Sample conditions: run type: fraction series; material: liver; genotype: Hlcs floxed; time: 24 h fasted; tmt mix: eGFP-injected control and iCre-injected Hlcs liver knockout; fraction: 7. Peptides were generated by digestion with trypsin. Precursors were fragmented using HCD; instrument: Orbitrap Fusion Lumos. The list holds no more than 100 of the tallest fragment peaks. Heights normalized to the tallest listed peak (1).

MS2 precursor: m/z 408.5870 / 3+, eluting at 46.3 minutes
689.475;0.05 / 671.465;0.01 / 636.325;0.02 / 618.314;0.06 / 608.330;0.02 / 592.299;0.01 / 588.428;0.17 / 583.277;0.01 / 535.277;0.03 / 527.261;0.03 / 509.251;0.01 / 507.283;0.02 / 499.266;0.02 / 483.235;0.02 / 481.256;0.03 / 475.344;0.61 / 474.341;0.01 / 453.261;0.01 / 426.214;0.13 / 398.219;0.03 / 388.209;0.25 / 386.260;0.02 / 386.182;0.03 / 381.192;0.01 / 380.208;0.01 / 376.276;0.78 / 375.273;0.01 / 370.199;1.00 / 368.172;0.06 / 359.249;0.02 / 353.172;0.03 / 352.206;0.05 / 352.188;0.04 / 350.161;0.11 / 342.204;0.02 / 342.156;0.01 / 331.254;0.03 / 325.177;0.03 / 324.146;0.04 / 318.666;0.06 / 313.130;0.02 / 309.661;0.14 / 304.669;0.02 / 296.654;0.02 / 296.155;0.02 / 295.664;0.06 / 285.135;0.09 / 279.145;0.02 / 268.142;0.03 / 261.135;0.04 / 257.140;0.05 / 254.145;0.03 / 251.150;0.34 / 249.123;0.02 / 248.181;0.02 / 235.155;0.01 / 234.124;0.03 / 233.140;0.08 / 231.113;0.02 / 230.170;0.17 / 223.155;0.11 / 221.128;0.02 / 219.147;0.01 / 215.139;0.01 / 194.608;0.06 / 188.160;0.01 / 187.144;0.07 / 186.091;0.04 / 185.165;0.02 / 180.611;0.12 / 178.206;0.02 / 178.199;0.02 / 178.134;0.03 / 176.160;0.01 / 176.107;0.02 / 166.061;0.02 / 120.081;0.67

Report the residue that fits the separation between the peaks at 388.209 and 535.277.
Difference 147.068, in line with phenylalanine (F) (residue mass 147.068).

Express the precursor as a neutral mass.
First m/z − 1.00728, then × 3: 1222.739 Da.

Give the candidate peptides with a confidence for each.
HLHFTLVK[TMT6plex], probability 0.99

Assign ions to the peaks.
b3-18	370.20
y1	376.28
immonium F	120.08
y2	475.34
b2	251.15
b3	388.21
y3	588.43
whole tag	230.17
b5-18^2	309.66
a2	223.16
internal HF	285.14
b2-18	233.14
internal TL-28	187.14
b3^2	194.61
internal HFT-18	368.17
b5-18	618.31
b5^2	318.67
y4	689.48
internal HF-28	257.14
b4^2	268.14
internal HFT	386.18
b4	535.28
internal LHF	398.22
internal FT-18	231.11
y1-17	359.25
b5	636.33
internal FT	249.12
a4	507.28
internal FT-28	221.13
a5	608.33
internal LHFT	499.27
internal TL	215.14
y4-18	671.47

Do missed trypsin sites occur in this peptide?
The peptide contains none.

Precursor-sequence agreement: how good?
Calculation gives m/z 408.5869, hence an error of +0.2 ppm.

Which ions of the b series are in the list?
b2, b3, b4 and b5.